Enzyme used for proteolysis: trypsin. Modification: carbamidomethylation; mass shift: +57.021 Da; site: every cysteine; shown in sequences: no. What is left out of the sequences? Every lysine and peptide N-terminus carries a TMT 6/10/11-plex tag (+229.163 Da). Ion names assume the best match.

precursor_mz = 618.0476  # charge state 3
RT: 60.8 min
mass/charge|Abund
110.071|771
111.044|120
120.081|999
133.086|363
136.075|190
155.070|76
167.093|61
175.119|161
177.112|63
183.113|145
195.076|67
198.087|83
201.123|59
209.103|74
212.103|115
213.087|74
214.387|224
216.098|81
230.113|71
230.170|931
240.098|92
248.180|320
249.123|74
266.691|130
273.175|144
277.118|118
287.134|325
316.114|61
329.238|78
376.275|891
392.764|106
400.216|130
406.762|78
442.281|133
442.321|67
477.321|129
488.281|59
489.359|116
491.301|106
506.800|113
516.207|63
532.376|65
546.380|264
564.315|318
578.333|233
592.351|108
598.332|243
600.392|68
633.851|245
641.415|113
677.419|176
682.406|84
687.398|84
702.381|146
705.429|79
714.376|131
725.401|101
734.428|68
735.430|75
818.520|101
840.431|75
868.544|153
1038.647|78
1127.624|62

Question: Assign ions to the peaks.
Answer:
m/z 376.275: y1 +K
m/z 489.359: y2 +I
m/z 546.380: y3 +G
m/z 677.419: y4 +M
m/z 329.238: b1 +V
m/z 641.415: b5
m/z 868.544: b8 +IGG
m/z 1038.647: b10 +LG
m/z 110.071: imm. H
m/z 230.170: whole tag

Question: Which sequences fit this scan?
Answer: VGVVGIGGLGHMGIK (confidence 0.99)

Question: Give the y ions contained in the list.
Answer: y1, y2, y3 and y4.

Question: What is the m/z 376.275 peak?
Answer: Ion: y1. m/z: 376.275. Corresponds to the last residue (K), charge 1+.

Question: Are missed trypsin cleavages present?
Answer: Zero missed sites.